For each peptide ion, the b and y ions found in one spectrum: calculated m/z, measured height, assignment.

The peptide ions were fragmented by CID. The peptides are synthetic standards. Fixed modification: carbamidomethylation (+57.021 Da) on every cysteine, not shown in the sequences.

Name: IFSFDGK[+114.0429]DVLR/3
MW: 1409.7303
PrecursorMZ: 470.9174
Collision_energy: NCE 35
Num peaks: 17
175.119 2 y1+
261.160 18 b2+
288.203 4 y2+
348.192 2 b3+
372.722 1 y5++
387.271 4 y3+
401.233 13 y6++
455.227 2 b7++
458.746 17 y7++
502.298 10 y4+
512.740 1 b8++
532.280 4 y8++
575.796 100 y9++
610.287 4 b5+
649.330 30 y10++
801.458 1 y6+
916.485 2 y7+

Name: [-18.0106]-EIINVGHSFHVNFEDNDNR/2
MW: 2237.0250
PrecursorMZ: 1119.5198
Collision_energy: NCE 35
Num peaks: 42
338.207 1 b3+
404.189 2 y3+
452.250 7 b4+
490.253 1 b9++
518.232 54 y4+
551.319 19 b5+
558.783 1 b10++
608.340 6 b6+
630.274 4 y10++
633.259 22 y5+
665.339 4 b12++
703.808 1 y11++
738.873 1 b13++
745.399 36 b7+
747.324 5 y12++
762.301 19 y6+
803.394 1 b14++
815.853 24 y13++
832.431 31 b8+
844.364 27 y14++
860.908 4 b15++
893.898 16 y15++
909.370 26 y7+
950.920 36 y16++
975.442 3 b17++
979.500 21 b9+
1007.462 22 y17++
1023.413 100 y8+
1064.004 2 y18++
1122.481 4 y9+
1215.627 54 b11+
1259.540 73 y10+
1329.670 21 b12+
1406.608 42 y11+
1476.738 27 b13+
1493.640 68 y12+
1605.781 19 b14+
1630.699 7 y13+
1687.721 30 y14+
1720.808 56 b15+
1834.851 2 b16+
1949.878 43 b17+

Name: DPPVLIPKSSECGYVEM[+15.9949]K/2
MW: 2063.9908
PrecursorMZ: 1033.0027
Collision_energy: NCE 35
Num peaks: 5
522.259 3 y4+
635.376 6 b6+
902.375 1 y7+
975.489 100 y17++
1430.629 10 y12+

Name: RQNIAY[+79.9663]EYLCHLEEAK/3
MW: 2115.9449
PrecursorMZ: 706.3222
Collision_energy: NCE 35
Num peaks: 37
218.150 7 y2+
285.167 2 b2+
347.193 2 y3+
363.693 3 y6++
399.210 4 b3+
413.684 2 b6++
443.708 10 y7++
476.235 6 y4+
478.205 2 b7++
500.250 9 y8++
512.294 6 b4+
559.737 4 b8++
581.782 10 y9++
583.331 10 b5+
589.319 9 y5+
616.279 2 b9++
646.303 2 y10++
696.294 8 b10++
726.378 13 y6+
764.824 11 b11++
767.818 3 y11++
803.336 4 y12++
821.366 13 b12++
826.361 5 b6+
859.878 9 y13++
886.409 62 y7+
916.900 6 y14++
950.408 100 b14++
955.403 23 b7+
980.929 2 y15++
985.927 29 b15++
999.493 10 y8+
1118.467 14 b8+
1162.556 3 y9+
1231.551 10 b9+
1291.599 1 y10+
1391.581 5 b10+

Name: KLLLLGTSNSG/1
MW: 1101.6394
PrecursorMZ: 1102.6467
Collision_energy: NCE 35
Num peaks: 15
355.270 3 b3+
364.146 1 y4+
465.194 2 y5+
468.354 14 b4+
522.215 6 y6+
581.438 61 b5+
635.299 25 y7+
638.460 21 b6+
739.508 41 b7+
748.384 24 y8+
826.540 39 b8+
861.468 13 y9+
940.583 58 b9+
974.552 13 y10+
1027.615 100 b10+

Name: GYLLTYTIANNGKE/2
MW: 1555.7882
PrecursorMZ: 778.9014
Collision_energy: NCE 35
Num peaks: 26
276.155 4 y2+
333.177 9 y3+
334.176 25 b3+
423.719 3 y8++
447.220 38 y4+
548.308 24 b5+
555.775 2 y10++
561.263 76 y5+
612.317 6 y11++
632.300 100 y6+
668.859 12 y12++
705.375 46 b13++
711.371 32 b6+
745.384 30 y7+
750.391 5 y13++
812.419 14 b7+
846.432 56 y8+
925.503 30 b8+
996.540 27 b9+
1009.495 53 y9+
1110.583 70 b10+
1223.627 22 y11+
1224.626 25 b11+
1281.647 8 b12+
1336.711 1 y12+
1409.742 8 b13+

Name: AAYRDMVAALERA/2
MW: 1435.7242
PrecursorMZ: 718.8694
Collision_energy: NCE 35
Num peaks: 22
246.156 4 y2+
375.199 2 y3+
439.713 1 b8++
462.246 3 b4+
488.283 5 y4+
559.320 7 y5+
566.301 2 y10++
577.273 14 b5+
596.295 1 b11++
630.357 15 y6+
647.832 4 y11++
674.346 22 b12++
683.351 100 y12++
708.313 2 b6+
729.425 5 y7+
807.382 6 b7+
860.466 20 y8+
878.419 8 b8+
949.456 12 b9+
975.493 14 y9+
1062.540 9 b10+
1191.583 13 b11+

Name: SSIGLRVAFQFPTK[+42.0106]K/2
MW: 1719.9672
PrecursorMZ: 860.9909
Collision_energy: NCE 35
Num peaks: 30
317.218 10 y2+
345.177 1 b4+
418.266 5 y3+
515.319 37 y4+
603.835 1 b11++
614.362 8 b6+
632.364 1 y10++
652.362 1 b12++
662.387 22 y5+
688.906 2 y11++
713.430 4 b7+
717.417 7 y12++
773.959 12 y13++
784.468 16 b8+
787.938 4 b14++
790.446 5 y6+
817.475 3 y14++
931.536 18 b9+
937.514 12 y7+
1008.551 7 y8+
1059.595 43 b10+
1107.620 7 y9+
1206.663 100 b11+
1263.721 3 y10+
1303.716 2 b12+
1376.805 3 y11+
1404.763 14 b13+
1433.826 2 y12+
1546.910 2 y13+
1574.869 11 b14+

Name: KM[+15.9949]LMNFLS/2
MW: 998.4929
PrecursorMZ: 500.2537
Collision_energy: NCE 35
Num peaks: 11
219.134 2 y2+
366.202 2 y3+
389.222 2 b3+
391.190 13 b6++
447.732 100 b7++
480.245 2 y4+
520.262 2 b4+
611.286 1 y5+
634.305 3 b5+
781.374 22 b6+
894.458 7 b7+

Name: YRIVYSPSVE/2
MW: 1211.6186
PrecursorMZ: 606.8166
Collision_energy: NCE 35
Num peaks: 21
247.129 13 y2+
320.172 8 b2+
334.161 2 y3+
348.197 1 b5++
391.713 3 b6++
431.214 77 y4+
433.256 7 b3+
440.240 7 b7++
483.756 11 b8++
518.246 74 y5+
525.285 58 y9++
532.324 49 b4+
533.290 98 b9++
681.309 27 y6+
695.388 92 b5+
780.377 9 y7+
782.420 100 b6+
879.472 8 b7+
893.461 10 y8+
966.504 33 b8+
1065.573 71 b9+

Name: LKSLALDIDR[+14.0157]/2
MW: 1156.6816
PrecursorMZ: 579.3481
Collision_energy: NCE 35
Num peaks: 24
189.135 8 y1+
242.186 17 b2+
304.162 2 y2+
313.715 2 b6++
323.182 1 y5++
329.218 7 b3+
358.701 2 y6++
371.229 1 b7++
415.243 2 y7++
417.246 18 y3+
427.771 6 b8++
442.302 13 b4+
485.284 2 b9++
513.340 13 b5+
522.806 31 y9++
532.273 17 y4+
626.424 9 b6+
645.357 37 y5+
716.394 80 y6+
741.451 12 b7+
829.478 23 y7+
854.535 3 b8+
916.510 100 y8+
969.562 13 b9+

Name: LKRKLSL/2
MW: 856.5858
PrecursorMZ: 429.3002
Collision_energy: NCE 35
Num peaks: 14
132.102 2 y1+
219.134 3 y2+
242.186 1 b2+
308.711 1 y5++
320.237 3 b5++
332.218 4 y3+
363.753 100 b6++
372.758 81 y6++
398.287 5 b3+
526.382 2 b4+
616.414 3 y5+
639.466 5 b5+
726.498 8 b6+
744.509 3 y6+

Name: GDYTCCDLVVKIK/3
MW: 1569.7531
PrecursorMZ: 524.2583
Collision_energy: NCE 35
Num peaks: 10
173.056 5 b2+
293.718 1 y5++
336.119 4 b3+
350.260 3 y6++
437.167 4 b4+
487.360 10 y4+
567.804 65 y9++
586.429 3 y5+
618.328 52 y10++
699.860 100 y11++

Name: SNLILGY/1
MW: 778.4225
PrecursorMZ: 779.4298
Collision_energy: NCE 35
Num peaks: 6
315.166 14 b3+
352.187 1 y3+
428.250 36 b4+
465.271 2 y4+
541.334 100 b5+
598.356 37 b6+